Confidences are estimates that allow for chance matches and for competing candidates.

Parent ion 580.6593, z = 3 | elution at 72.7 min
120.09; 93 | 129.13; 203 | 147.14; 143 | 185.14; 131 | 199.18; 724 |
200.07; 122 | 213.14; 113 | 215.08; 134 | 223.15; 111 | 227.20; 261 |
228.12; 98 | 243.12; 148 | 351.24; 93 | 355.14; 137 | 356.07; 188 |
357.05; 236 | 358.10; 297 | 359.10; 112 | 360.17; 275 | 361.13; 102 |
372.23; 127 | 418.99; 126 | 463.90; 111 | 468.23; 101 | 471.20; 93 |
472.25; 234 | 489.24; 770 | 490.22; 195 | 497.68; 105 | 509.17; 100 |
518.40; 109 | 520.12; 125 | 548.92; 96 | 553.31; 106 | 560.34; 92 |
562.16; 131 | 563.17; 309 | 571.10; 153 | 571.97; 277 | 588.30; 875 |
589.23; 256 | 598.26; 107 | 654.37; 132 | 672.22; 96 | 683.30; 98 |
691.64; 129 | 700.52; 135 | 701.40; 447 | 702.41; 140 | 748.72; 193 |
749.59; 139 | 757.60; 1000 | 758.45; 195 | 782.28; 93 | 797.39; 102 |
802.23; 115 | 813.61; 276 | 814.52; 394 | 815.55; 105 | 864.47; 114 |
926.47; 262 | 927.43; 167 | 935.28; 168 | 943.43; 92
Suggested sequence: LLNQEKAELLVEQGR
Certainty: near certain
Modified residues: none; Calculated mass: 1738.9577 Da; Matched intensity: 55%; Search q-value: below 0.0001; Organism: Mus musculus
What each peak is: 360.17 -> y3, 489.24 -> y4, 588.30 -> y5, 701.40 -> y6, 351.24 -> y6²⁺, 814.52 -> y7, 943.43 -> y8, 571.97 -> y10²⁺, 700.52 -> y12²⁺, 757.60 -> y13²⁺, 227.20 -> b2, 598.26 -> b5, 797.39 -> b7, 926.47 -> b8, 215.08 -> y2-NH3, 471.20 -> y4-H2O, 199.18 -> a2, 472.25 -> y8²⁺ or y4-NH3, 490.22 -> y4 13C, 589.23 -> y5 13C, 702.41 -> y6 13C, 815.55 -> y7 13C, 927.43 -> b8 13C

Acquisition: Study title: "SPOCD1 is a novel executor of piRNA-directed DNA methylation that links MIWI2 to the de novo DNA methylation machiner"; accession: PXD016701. Sample: Mus musculus. Protein cleavage by trypsin. Instrument used: Orbitrap Fusion Lumos. Fragmentation used: HCD. Fragment m/z values are accurate only to about 0.5.